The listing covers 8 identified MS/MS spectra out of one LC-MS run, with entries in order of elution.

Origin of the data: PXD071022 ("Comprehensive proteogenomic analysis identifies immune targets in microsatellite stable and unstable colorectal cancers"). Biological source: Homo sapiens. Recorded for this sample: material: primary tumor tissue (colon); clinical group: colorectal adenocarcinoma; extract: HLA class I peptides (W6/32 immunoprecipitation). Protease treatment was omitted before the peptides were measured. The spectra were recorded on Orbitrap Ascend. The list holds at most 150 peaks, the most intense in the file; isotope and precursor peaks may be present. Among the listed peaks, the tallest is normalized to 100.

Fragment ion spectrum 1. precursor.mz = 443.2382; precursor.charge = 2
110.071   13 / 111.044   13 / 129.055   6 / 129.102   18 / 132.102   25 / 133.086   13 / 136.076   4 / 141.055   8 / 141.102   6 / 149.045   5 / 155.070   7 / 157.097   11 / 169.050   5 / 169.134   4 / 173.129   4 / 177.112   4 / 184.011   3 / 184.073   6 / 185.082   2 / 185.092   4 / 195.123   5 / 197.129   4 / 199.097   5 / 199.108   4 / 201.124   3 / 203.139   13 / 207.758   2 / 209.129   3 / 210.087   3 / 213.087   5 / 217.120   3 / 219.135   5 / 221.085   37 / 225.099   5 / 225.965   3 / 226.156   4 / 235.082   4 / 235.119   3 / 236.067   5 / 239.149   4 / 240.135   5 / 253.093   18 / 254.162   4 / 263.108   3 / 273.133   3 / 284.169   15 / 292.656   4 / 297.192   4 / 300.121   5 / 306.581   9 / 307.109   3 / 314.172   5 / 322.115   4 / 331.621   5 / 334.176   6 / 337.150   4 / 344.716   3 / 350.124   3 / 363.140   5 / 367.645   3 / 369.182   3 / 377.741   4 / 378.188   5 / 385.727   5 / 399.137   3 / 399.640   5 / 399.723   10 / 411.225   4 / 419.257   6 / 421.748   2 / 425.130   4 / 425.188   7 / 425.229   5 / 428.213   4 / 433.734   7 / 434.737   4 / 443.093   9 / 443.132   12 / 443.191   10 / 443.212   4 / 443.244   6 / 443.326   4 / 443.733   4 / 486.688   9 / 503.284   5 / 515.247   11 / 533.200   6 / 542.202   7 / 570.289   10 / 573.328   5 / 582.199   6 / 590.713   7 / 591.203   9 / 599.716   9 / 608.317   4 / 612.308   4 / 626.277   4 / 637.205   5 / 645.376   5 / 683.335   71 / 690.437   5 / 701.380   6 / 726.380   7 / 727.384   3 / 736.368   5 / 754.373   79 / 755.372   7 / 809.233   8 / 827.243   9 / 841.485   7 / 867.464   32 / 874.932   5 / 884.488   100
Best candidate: KPSDSPAAL (almost certain, 99%)
Modifications: none
Source protein: Protein FAM131A (FAM131A, Q6UXB0)
Residues: 140-148
Organism: Homo sapiens
Marked peaks: y1 (132.102); y2 (203.139); b2 (226.156); b4 (428.213); b5 (515.247); b7 (683.335); b8 (754.373); b2-NH3 (209.129); b8-H2O (736.368); a8 (726.380); int PAA (240.135); int PSD (300.121); a8+i (727.384); b8+i (755.372)

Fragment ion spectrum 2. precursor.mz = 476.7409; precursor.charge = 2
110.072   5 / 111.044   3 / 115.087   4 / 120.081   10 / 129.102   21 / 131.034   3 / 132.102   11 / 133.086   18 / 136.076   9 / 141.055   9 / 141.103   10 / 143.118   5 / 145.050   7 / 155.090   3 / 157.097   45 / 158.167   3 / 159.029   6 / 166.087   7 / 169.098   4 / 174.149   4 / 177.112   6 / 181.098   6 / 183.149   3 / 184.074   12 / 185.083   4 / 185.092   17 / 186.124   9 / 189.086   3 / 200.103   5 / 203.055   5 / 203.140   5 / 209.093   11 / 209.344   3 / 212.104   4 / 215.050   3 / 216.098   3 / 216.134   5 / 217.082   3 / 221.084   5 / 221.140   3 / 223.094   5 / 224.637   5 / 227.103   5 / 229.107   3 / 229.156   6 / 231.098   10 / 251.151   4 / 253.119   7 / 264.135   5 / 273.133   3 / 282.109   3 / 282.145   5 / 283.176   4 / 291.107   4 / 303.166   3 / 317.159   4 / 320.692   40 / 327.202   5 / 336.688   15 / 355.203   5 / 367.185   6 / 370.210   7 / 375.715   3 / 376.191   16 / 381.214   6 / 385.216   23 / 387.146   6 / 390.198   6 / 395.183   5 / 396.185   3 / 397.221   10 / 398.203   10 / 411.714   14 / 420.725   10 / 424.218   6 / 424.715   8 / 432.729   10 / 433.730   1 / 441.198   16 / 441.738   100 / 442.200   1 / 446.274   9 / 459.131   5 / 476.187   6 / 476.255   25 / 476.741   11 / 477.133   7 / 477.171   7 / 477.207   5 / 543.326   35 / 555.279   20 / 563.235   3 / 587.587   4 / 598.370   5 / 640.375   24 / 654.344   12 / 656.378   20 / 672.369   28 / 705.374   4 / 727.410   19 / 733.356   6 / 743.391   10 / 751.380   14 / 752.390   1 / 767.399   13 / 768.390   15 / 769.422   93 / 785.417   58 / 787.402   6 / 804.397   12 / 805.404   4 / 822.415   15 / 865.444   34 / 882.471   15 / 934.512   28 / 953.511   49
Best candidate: SPNVSSKSF (almost certain, 99%)
Modifications: none
Source protein: MTOR-associated protein MEAK7 (MEAK7, Q6P9B6)
Residues: 37-45
Organism: Homo sapiens
Marked peaks: y1 (166.087); y2 (253.119); y3 (381.214); y5 (555.279); y6 (654.344); y7 (768.390); y8 (865.444); b2 (185.092); b4 (398.203); b8 (787.402); y8-H2O(2+) (424.218); y8-NH3(2+) (424.715); b3-NH3 (282.109); a2 (157.097); a4 (370.210); precursor(2+) (476.741); F immonium (120.081)

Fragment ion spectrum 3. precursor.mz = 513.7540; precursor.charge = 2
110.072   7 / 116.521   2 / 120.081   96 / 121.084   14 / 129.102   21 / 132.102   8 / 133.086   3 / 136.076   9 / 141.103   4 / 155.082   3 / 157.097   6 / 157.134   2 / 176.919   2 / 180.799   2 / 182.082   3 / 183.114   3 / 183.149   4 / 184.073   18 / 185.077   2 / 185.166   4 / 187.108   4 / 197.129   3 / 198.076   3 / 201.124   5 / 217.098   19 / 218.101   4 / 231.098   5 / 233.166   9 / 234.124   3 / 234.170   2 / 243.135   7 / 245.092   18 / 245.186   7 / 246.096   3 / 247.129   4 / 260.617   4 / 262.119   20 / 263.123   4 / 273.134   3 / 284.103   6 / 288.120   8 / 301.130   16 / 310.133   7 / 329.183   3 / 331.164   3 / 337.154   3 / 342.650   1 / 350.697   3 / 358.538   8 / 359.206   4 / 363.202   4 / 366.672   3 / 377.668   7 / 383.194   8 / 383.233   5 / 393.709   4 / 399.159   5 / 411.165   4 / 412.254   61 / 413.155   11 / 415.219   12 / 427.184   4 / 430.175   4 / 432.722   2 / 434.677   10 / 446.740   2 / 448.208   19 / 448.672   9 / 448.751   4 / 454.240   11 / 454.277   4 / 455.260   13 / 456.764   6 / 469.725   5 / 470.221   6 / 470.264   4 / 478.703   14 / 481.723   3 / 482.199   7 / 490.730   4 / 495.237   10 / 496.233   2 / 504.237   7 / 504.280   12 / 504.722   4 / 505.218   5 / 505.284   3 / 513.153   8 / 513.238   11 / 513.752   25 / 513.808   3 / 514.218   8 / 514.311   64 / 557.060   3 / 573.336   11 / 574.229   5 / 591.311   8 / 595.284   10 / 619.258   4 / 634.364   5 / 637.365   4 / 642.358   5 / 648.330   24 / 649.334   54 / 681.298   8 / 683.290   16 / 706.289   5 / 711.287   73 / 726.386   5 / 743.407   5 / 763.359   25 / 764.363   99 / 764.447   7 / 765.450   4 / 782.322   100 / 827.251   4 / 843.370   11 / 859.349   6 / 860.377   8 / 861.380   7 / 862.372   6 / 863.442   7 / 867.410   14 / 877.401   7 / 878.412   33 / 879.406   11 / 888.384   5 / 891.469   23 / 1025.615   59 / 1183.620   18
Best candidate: YHESGHAII (almost certain, 99%)
Modifications: none
Source protein: ATP-dependent zinc metalloprotease YME1L1 (YME1L1, Q96TA2)
Residues: 598-606
Organism: Homo sapiens
Marked peaks: y1 (132.102); y2 (245.186); y7 (726.386); y8 (863.442); b2 (301.130); b3 (430.175); b5 (574.229); b6 (711.287); b7 (782.322); b8(2+) (448.208); b8-H2O (877.401); a2 (273.134); a6 (683.290); precursor(2+) (513.752); int HESG (411.165); H immonium (110.072); Y immonium (136.076)
Probable co-eluting peptide: FNDGSSREL (2+), giving b2 (262.119); y4 (504.280); y5 (591.311); y6 (648.330); y7 (763.359)

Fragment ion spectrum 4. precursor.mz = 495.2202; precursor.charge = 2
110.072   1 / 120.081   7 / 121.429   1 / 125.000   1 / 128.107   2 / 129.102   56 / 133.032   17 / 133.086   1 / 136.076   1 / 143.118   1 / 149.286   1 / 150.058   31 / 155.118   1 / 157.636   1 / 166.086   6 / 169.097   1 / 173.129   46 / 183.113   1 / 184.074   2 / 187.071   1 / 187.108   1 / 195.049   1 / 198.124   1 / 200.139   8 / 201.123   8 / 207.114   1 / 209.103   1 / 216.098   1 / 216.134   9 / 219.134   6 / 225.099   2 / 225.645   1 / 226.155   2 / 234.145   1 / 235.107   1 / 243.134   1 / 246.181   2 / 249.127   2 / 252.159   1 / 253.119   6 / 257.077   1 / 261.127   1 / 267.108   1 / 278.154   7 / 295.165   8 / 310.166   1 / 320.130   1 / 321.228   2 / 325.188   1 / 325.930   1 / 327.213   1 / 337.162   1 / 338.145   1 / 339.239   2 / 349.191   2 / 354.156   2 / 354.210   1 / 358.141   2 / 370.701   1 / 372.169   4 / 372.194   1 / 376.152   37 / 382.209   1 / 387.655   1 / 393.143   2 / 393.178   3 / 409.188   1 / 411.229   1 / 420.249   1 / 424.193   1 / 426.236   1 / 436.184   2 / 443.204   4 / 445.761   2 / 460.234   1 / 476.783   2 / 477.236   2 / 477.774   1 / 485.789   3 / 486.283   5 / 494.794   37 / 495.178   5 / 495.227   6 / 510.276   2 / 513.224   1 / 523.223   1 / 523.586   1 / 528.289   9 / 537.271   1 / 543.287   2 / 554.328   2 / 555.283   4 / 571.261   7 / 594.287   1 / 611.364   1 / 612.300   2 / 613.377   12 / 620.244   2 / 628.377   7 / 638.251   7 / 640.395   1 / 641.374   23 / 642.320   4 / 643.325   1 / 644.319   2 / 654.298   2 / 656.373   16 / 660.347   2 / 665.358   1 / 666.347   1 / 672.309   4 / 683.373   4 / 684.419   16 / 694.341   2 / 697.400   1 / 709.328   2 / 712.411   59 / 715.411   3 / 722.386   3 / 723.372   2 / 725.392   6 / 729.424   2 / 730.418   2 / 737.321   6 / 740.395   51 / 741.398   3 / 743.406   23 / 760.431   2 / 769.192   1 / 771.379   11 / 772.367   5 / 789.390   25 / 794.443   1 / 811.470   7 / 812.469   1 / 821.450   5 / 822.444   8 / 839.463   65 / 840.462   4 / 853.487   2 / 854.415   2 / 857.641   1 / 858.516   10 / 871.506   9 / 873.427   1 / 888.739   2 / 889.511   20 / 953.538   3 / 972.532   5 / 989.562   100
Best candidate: EHAANDVSF (highly likely, 90%)
Modifications: none
Source protein: Signal transducer and activator of transcription 1-alpha/beta (STAT1, P42224)
Residues: 44-52
Organism: Homo sapiens
Marked peaks: y1 (166.086); y2 (253.119); b2 (267.108); b3 (338.145); b5 (523.223); b6 (638.251); b7 (737.321); y2-H2O (235.107); b6-H2O (620.244); a7 (709.328); H immonium (110.072); F immonium (120.081)
Probable co-eluting peptide: KPLNTEGVM (2+), giving y1 (150.058); b2 (226.155); y2 (249.127); b3 (339.239); b5 (554.328); b6 (683.373); b7 (740.395); b8 (839.463)

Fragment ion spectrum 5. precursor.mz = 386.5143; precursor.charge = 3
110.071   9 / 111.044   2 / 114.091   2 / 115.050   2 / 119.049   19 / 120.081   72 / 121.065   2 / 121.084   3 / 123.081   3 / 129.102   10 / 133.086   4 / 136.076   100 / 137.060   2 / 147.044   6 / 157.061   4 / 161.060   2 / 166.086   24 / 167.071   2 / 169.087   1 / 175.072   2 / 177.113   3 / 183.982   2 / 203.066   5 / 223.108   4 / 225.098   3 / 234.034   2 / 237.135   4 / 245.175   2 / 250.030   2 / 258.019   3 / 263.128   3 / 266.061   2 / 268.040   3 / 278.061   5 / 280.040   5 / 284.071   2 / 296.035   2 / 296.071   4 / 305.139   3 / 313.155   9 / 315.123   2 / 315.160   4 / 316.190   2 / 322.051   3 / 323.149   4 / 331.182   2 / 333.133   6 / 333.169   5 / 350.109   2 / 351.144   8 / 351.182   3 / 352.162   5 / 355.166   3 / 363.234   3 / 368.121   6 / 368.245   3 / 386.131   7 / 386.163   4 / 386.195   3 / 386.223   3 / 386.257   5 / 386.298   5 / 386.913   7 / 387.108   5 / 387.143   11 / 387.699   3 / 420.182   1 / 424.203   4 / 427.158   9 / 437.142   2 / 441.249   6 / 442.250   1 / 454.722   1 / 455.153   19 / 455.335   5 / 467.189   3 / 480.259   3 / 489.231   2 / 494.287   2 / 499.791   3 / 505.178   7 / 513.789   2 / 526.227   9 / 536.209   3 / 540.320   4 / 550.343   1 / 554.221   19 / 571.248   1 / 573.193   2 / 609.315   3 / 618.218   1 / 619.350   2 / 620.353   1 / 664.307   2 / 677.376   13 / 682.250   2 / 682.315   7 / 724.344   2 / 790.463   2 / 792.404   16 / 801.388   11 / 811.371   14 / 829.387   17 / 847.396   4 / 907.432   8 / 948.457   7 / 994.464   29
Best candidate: YSDDHVKFF (almost certain, 99%)
Modifications: none
Source protein: Exportin-T (XPOT, O43592)
Residues: 47-55
Organism: Homo sapiens
Marked peaks: y1 (166.086); y2 (313.155); y3 (441.249); y4 (540.320); y5 (677.376); y6 (792.404); y7 (907.432); y8 (994.464); b5 (618.218); a2 (223.108); int SD-CO (175.072); int SD (203.066); int HV (237.135); int DHV (352.162); int DDH (368.121); int SDDH (455.153); int DDHV (467.189); int DHVK (480.259); H immonium (110.071); F immonium (120.081); Y immonium (136.076); F immonium+i (121.084); y3+i (442.250)

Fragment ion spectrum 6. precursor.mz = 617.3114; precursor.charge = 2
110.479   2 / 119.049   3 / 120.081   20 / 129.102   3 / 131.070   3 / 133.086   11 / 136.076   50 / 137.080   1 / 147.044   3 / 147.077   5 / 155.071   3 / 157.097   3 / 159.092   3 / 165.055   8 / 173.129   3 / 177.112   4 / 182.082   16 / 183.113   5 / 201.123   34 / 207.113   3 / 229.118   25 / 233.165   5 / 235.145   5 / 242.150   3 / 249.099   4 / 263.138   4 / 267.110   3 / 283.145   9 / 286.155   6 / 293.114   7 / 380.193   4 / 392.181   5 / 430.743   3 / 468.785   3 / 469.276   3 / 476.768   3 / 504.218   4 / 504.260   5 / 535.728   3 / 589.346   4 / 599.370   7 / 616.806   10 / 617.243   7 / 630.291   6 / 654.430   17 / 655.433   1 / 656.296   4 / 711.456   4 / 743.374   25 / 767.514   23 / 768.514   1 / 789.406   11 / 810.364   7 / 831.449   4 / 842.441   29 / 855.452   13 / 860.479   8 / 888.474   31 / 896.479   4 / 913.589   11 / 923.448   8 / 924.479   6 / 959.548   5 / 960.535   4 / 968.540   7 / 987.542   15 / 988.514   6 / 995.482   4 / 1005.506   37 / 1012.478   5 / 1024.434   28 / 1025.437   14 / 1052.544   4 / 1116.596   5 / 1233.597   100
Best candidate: DLYVLRYEY (almost certain, 99%)
Modifications: none
Source protein: Proteasome inhibitor PI31 subunit (PSMF1, Q92530)
Residues: 63-71
Organism: Homo sapiens
Marked peaks: y1 (182.082); y4 (630.291); y5 (743.374); y6 (842.441); y7 (1005.506); b2 (229.118); b3 (392.181); b8 (1052.544); y2-H2O (293.114); a2 (201.123); Y immonium (136.076); Y immonium+i (137.080)

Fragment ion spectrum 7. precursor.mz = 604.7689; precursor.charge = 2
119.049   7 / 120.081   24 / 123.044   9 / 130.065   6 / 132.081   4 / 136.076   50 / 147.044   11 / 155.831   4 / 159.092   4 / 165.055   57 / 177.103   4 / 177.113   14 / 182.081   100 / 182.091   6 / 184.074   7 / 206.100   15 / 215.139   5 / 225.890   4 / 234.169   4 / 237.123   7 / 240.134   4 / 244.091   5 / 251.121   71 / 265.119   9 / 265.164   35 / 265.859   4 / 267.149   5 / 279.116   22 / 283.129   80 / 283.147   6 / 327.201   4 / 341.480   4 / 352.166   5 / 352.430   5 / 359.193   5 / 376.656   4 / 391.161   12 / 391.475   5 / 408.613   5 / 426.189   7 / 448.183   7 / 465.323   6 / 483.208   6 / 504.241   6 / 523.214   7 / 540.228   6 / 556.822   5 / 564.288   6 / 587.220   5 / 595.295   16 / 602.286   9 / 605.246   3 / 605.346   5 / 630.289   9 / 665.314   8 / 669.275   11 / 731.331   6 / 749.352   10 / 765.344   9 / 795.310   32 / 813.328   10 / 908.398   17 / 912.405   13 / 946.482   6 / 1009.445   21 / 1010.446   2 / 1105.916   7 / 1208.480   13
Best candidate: MFFGGEGSLTY (almost certain, 99%)
Modifications: none
Source protein: MANSC domain-containing protein 1 (MANSC1, Q9H8J5)
Residues: 1-11
Organism: Homo sapiens
Marked peaks: y1 (182.081); y2 (283.129); b2 (279.116); b3 (426.189); b4 (483.208); b5 (540.228); b6 (669.275); b8 (813.328); y2-H2O (265.119); y8-H2O (765.344); y9-H2O (912.405); b8-H2O (795.310); b9-H2O (908.398); b10-H2O (1009.445); a2 (251.121); int LT (215.139); int GGE (244.091); int FFG (352.166); int GSLT (359.193); int FGGE (391.161); F immonium (120.081); Y immonium (136.076); b10-H2O+i (1010.446)

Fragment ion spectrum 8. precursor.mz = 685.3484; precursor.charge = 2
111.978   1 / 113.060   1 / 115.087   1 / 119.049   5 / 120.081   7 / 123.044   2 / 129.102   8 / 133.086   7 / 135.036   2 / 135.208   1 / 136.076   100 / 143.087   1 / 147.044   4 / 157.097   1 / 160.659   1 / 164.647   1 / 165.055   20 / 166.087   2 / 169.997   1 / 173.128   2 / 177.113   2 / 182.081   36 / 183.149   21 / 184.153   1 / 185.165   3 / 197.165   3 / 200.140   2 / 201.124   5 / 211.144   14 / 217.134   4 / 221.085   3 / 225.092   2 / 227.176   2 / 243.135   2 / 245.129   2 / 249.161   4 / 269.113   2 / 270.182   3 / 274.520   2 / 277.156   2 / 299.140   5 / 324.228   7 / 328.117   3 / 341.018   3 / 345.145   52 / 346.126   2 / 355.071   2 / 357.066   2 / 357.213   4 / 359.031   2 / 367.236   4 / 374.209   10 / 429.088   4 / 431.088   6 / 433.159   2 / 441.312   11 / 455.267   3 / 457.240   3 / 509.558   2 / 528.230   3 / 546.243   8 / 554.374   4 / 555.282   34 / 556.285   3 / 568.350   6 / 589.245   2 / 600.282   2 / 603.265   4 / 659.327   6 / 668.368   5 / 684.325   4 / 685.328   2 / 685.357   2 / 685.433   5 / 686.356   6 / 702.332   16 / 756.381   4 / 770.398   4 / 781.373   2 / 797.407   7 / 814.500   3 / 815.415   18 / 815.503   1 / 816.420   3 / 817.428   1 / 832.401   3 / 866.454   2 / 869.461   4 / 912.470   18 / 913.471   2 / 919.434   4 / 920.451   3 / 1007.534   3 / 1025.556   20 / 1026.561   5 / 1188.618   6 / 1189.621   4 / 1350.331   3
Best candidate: GVISSEELPLYY (almost certain, 99%)
Modifications: none
Source protein: Tetratricopeptide repeat protein 14 (TTC14, Q96N46)
Residues: 222-233
Organism: Homo sapiens
Marked peaks: y1 (182.081); y2 (345.145); y4 (555.282); y5 (668.368); y6 (797.407); b2 (157.097); b3 (270.182); b4 (357.213); b7 (702.332); b8 (815.415); b9 (912.470); b10 (1025.556); b11 (1188.618); b10-H2O (1007.534); a2 (129.102); int IS-CO (173.128); int LP-CO (183.149); int IS (201.124); int LP (211.144); int EL (243.135); int LY-CO (249.161); int LY (277.156); int LPL (324.228); int SEE-H2O (328.117); int SEE (346.126); int PLY (374.209); int SSEE (433.159); Y immonium (136.076); int LP-CO+i (184.153); y4+i (556.285); b8+i (816.420); b8+2i (817.428); b9+i (913.471); b10+i (1026.561); b11+i (1189.621)